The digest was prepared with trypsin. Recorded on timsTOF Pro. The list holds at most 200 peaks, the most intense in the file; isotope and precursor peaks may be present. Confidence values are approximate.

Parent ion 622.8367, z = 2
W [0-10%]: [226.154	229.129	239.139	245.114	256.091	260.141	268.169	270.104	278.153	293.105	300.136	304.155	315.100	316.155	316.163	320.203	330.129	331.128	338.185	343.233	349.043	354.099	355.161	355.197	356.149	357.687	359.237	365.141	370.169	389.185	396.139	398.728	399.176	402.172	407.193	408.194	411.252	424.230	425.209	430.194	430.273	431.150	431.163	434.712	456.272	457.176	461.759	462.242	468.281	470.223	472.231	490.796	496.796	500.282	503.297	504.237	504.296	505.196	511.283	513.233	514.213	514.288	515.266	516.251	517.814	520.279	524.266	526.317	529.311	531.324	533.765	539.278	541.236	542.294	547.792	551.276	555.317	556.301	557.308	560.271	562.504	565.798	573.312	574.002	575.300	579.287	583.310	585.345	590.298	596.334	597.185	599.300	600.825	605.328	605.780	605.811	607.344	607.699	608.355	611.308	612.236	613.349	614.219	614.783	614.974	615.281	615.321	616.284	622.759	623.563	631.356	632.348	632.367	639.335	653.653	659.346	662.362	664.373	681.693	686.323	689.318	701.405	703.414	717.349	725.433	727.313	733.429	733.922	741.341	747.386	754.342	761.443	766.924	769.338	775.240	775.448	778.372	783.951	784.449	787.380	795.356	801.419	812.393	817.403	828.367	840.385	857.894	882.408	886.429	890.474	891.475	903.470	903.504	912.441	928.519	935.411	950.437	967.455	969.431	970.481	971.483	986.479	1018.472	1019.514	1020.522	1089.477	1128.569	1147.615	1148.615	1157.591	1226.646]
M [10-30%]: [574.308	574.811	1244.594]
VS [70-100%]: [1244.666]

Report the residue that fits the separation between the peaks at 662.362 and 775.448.
Measured gap 113.086 versus residue mass 113.084: a match to leucine or isoleucine (L/I).

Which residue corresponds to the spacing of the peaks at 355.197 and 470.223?
The gap is 115.026, which matches aspartate (D), residue mass 115.027.

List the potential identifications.
PKEDLMTAIAR
Confidence in the match: 0.99
Alternative assignments: none in contention

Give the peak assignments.
226.154 = b(2), 229.129 = y(2)-NH3, 355.197 = b(3), 359.237 = y(3), 430.273 = y(4), 434.712 = b(8)-H2O^2, 470.223 = b(4), 531.324 = y(5), 565.798 = y(10)-NH3^2, 574.308 = y(10)^2, 574.811 = y(10)^2 iso1, 583.310 = b(5), 662.362 = y(6), 775.448 = y(7), 886.429 = b(8), 890.474 = y(8), 891.475 = y(8) iso1, 1019.514 = y(9), 1020.522 = y(9) iso1, 1147.615 = y(10), 1148.615 = y(10) iso1, 1244.666 = parent

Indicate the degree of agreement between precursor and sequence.
Compared with the calculated m/z (622.8370), the error amounts to -0.5 ppm.

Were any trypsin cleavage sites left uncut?
Uncut after K2; total 1.

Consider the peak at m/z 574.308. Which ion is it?
m/z 574.308 = y(10)^2; the last 10 residues (KEDLMTAIAR), charge 2+.

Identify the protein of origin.
Cytochrome P450 CypX (CCNA_00995, A0A0H3C733), residues 251 to 261.